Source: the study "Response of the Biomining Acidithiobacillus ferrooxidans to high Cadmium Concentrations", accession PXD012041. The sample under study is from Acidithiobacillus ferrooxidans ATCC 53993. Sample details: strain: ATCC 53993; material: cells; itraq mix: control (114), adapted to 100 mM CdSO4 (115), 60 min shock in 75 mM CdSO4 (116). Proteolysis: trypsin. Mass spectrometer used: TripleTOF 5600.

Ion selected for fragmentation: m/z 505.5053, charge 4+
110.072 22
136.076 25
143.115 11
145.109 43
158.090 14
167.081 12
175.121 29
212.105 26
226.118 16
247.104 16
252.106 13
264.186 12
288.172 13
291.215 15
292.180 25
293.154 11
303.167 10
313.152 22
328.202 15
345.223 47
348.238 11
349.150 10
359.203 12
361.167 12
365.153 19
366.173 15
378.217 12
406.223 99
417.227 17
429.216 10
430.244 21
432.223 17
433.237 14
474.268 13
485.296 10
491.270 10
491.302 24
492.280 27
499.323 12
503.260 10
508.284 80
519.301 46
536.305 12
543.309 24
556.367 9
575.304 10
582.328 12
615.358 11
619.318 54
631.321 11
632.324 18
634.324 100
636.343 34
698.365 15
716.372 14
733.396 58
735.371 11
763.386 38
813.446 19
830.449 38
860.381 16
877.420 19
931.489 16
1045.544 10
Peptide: [iTRAQ4plex]-FNIDENPNTPPQYGIR (prob. 0.99)
Modifications: an iTRAQ 4-plex tag on the N-terminus; Elemental formula: C87[13C]3H135N24[15N]O28; Monoisotopic mass: 2017.9979 Da; Error: -2.9 ppm; Intensity explained: 63%; Bonds covered: 14 of 15; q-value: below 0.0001; Observed mass: 2017.992 Da; Stretches of unproven order: G14-I15
Ion assignments:
175.121 y1
345.223 y3
508.284 y4
636.343 y5
733.396 y6
830.449 y7
931.489 y8
1045.544 y9
292.180 b1
406.223 b2
519.301 b3
634.324 b4
763.386 b5
877.420 b6
158.090 y1-NH3
328.202 y3-NH3
491.270 y4-NH3
619.318 y5-NH3
716.372 y6-NH3
860.381 b6-NH3
264.186 a1
491.302 a3
226.118 int(PQ)
313.152 int(PNT)
349.150 int(QYG)
136.076 imm. Y
145.109 intact tag